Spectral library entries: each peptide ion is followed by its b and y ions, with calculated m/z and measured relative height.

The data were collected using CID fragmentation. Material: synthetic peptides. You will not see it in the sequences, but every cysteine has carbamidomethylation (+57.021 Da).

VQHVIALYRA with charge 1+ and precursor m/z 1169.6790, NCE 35
[365.193,16.0] [b_3+]
[409.219,3.0] [y_3+]
[464.262,20.0] [b_4+]
[522.303,4.0] [y_4+]
[577.346,32.0] [b_5+]
[593.341,4.0] [y_5+]
[648.383,68.0] [b_6+]
[706.425,7.0] [y_6+]
[761.467,77.0] [b_7+]
[805.493,12.0] [y_7+]
[924.530,71.0] [b_8+]
[942.552,13.0] [y_8+]
[1070.611,2.0] [y_9+]
[1080.631,100.0] [b_9+]

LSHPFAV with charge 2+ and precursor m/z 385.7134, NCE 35
[118.086,15.0] [y_1+]
[189.123,10.0] [y_2+]
[201.123,17.0] [b_2+]
[327.174,29.0] [b_6++]
[329.171,1.0] [y_6++]
[336.192,37.0] [y_3+]
[338.182,15.0] [b_3+]
[433.245,20.0] [y_4+]
[570.303,3.0] [y_5+]
[582.303,19.0] [b_5+]
[653.341,100.0] [b_6+]
[657.336,7.0] [y_6+]

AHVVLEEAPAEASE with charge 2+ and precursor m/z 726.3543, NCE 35
[235.092,10.0] [y_2+]
[306.130,8.0] [y_3+]
[308.172,4.0] [b_3+]
[407.240,4.0] [b_4+]
[435.172,5.0] [y_4+]
[506.209,2.0] [y_5+]
[509.272,2.0] [b_10++]
[520.324,11.0] [b_5+]
[573.793,16.0] [b_11++]
[603.262,91.0] [y_6+]
[609.312,50.0] [b_12++]
[649.367,16.0] [b_6+]
[652.828,82.0] [b_13++]
[674.299,18.0] [y_7+]
[690.836,2.0] [y_13++]
[778.409,26.0] [b_7+]
[803.342,10.0] [y_8+]
[849.446,100.0] [b_8+]
[932.384,10.0] [y_9+]
[946.499,3.0] [b_9+]
[1017.536,14.0] [b_10+]
[1045.468,10.0] [y_10+]
[1146.579,38.0] [b_11+]
[1217.616,37.0] [b_12+]
[1304.648,3.0] [b_13+]